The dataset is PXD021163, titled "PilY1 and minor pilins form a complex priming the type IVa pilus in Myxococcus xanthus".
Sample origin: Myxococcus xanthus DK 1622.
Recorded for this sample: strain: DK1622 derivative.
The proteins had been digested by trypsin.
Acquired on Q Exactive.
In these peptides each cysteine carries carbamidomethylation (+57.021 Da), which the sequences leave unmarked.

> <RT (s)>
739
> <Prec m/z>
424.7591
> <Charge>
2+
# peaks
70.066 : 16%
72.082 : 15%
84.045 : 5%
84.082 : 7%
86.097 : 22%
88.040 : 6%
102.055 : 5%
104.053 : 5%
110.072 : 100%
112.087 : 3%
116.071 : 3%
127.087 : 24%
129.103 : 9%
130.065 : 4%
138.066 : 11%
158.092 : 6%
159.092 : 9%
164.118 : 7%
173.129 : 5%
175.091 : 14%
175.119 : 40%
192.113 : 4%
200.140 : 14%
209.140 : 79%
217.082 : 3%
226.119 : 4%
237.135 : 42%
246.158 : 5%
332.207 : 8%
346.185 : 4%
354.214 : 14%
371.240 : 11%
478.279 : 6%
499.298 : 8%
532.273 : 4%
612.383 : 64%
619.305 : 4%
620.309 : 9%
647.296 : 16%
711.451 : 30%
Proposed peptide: HVLQPVR, probability 99%
Molecular formula: C38H65N13O9; Precursor error: +1.0 ppm; Bonds covered: 5 of 6; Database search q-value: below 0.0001; Observed mass: 847.504 Da; Residues whose order the peaks leave open: P5-V6
Peak assignments: 70.066 (Imm-P); 72.082 (Imm-V); 84.045 (Imm-Q-NH3); 86.097 (Imm-L/I); 110.072 (Imm-H); 112.087 (Imm-R-NH3); 158.092 (y1-NH3); 175.119 (y1); 209.140 (a2); 226.119 (internal QP); 237.135 (b2); 332.207 (b3-H2O); 354.214 (y3-NH3); 371.240 (y3); 478.279 (b4); 499.298 (y4); 612.383 (y5); 711.451 (y6)